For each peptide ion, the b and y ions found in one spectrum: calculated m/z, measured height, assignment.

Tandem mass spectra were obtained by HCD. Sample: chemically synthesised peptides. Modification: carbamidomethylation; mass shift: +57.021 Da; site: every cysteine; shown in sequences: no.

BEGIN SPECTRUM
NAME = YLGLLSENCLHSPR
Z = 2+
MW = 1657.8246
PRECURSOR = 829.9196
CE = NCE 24
# Ion m/z, relative abundance, Ion
272.172, 428, y2
277.155, 143, b2
334.176, 428, b3
359.204, 714, y3
447.260, 428, b4
496.263, 286, y4
560.344, 143, b5
606.793, 286, y10++
691.846, 857, y12++
748.388, 143, y13++
883.420, 286, y7
1012.463, 143, y8
1099.495, 1000, y9
1212.579, 571, y10
1300.635, 286, b11
1382.685, 286, y12
END SPECTRUM

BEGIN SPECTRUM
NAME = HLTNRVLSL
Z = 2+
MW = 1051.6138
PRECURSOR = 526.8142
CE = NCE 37
# Ion m/z, relative abundance, Ion
110.071, 1000, H immonium
132.102, 40, y1
219.134, 60, y2
251.150, 390, b2
311.675, 120, b5++
352.198, 10, b3
361.209, 70, b6++
417.751, 60, b7++
461.267, 30, b8++
587.388, 20, y5
701.430, 70, y6
721.410, 30, b6
802.478, 960, y7
915.562, 610, y8
END SPECTRUM

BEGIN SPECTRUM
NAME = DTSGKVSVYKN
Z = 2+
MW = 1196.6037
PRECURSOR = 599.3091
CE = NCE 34
# Ion m/z, relative abundance, Ion
133.061, 694, y1
217.082, 472, b2
261.156, 1000, y2
361.135, 56, b4
424.219, 389, y3
447.756, 56, y8++
489.230, 167, b5
491.272, 389, y9++
523.287, 56, y4
533.282, 167, b10++
541.796, 389, y10++
588.299, 444, b6
610.320, 306, y5
675.331, 250, b7
709.388, 306, y6
774.399, 444, b8
837.483, 56, y7
894.504, 194, y8
937.463, 472, b9
981.536, 333, y9
1065.557, 56, b10
END SPECTRUM

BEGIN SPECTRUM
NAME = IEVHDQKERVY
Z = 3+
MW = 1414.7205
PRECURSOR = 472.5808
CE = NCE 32
# Ion m/z, relative abundance, Ion
182.081, 70, y1
240.134, 30, b4++
243.134, 270, b2
281.150, 20, y2
347.698, 30, y5++
411.727, 40, y6++
437.251, 130, y3
469.241, 60, y7++
479.261, 20, b4
537.770, 1000, y8++
566.293, 190, y4
587.304, 430, y9++
594.288, 70, b5
651.826, 460, y10++
694.388, 100, y5
822.447, 140, y6
937.474, 290, y7
1074.533, 50, y8
END SPECTRUM

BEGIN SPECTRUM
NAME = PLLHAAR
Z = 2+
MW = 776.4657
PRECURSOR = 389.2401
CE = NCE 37
# Ion m/z, relative abundance, Ion
175.119, 720, y1
211.144, 620, b2
227.630, 820, y4++
246.156, 190, y2
284.172, 160, y5++
317.193, 700, y3
340.714, 30, y6++
454.252, 1000, y4
567.336, 970, y5
680.420, 540, y6
END SPECTRUM

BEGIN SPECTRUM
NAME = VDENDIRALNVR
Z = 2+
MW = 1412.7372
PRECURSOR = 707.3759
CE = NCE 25
# Ion m/z, relative abundance, Ion
175.119, 100, y1
364.730, 10, y6++
388.230, 20, y3
421.272, 520, y7++
478.785, 10, y8++
501.314, 10, y4
535.807, 120, y9++
570.786, 10, b10++
572.352, 30, y5
573.215, 30, b5
600.328, 1000, y10++
657.842, 20, y11++
842.400, 10, b7
1140.564, 20, b10
1239.633, 50, b11
END SPECTRUM

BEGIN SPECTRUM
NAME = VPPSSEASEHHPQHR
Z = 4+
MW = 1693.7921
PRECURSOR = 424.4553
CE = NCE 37
# Ion m/z, relative abundance, Ion
175.119, 200, y1
197.128, 70, b2
269.148, 100, y4++
312.178, 100, y2
337.678, 80, y5++
343.165, 10, y8+++
406.207, 80, y6++
440.236, 90, y3
470.728, 10, y7++
500.231, 30, y13+++
514.244, 70, y8++
537.289, 1000, y4
549.763, 60, y9++
614.284, 30, y10++
657.800, 60, y11++
674.348, 280, y5
701.316, 110, y12++
749.843, 10, y13++
811.407, 70, y6
940.450, 20, y7
1027.482, 30, y8
1098.519, 20, y9
END SPECTRUM

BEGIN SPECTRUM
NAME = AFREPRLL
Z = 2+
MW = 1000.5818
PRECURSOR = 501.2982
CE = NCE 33
# Ion m/z, relative abundance, Ion
132.102, 191, y1
219.113, 103, b2
245.186, 74, y2
375.214, 206, b3
379.209, 382, b6++
392.245, 44, y6++
435.751, 29, b7++
465.780, 29, y7++
498.340, 1000, y4
504.257, 574, b4
627.382, 235, y5
END SPECTRUM

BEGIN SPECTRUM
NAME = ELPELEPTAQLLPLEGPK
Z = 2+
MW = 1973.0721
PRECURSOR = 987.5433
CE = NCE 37
# Ion m/z, relative abundance, Ion
147.113, 40, y1
243.134, 160, b2
244.166, 50, y2
301.187, 230, y3
340.187, 500, b3
430.230, 130, y4
469.229, 280, b4
632.369, 50, y12++
640.366, 1000, y6
753.451, 230, y7
866.535, 120, y8
994.593, 40, y9
1065.630, 40, y10
1166.678, 40, y11
1263.731, 370, y12
END SPECTRUM

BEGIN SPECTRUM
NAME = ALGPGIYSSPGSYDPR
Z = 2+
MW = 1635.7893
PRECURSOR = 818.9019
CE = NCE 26
# Ion m/z, relative abundance, Ion
175.119, 20, y1
185.128, 20, b2
242.150, 20, b3
272.172, 1000, y2
387.199, 10, y3
396.224, 60, b5
509.308, 200, b6
672.372, 80, b7
694.315, 10, y6
698.331, 300, y13++
726.841, 390, y14++
759.404, 30, b8
783.383, 20, y15++
791.368, 260, y7
846.436, 60, b9
878.400, 130, y8
965.432, 270, y9
1128.496, 530, y10
1241.580, 30, y11
1298.601, 30, y12
1365.632, 140, b14
1395.654, 20, y13
1452.675, 40, y14
END SPECTRUM

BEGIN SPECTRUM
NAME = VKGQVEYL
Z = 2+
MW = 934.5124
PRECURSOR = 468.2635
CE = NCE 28
# Ion m/z, relative abundance, Ion
132.102, 1000, y1
228.171, 99, b2
295.165, 901, y2
321.184, 111, b6++
402.716, 74, b7++
413.251, 173, b4
512.319, 222, b5
641.362, 963, b6
804.425, 704, b7
836.451, 173, y7
END SPECTRUM

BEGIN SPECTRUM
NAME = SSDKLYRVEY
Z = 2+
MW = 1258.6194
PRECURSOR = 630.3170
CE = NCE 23
# Ion m/z, relative abundance, Ion
175.071, 70, b2
182.081, 130, y1
290.098, 30, b3
311.124, 40, y2
418.193, 150, b4
475.259, 110, b8++
485.771, 360, y7++
531.277, 320, b5
539.780, 1000, b9++
543.285, 340, y8++
566.293, 160, y4
586.801, 150, y9++
694.341, 110, b6
729.357, 760, y5
842.441, 740, y6
850.442, 80, b7
949.510, 110, b8
970.536, 120, y7
1078.553, 80, b9
1085.563, 120, y8
END SPECTRUM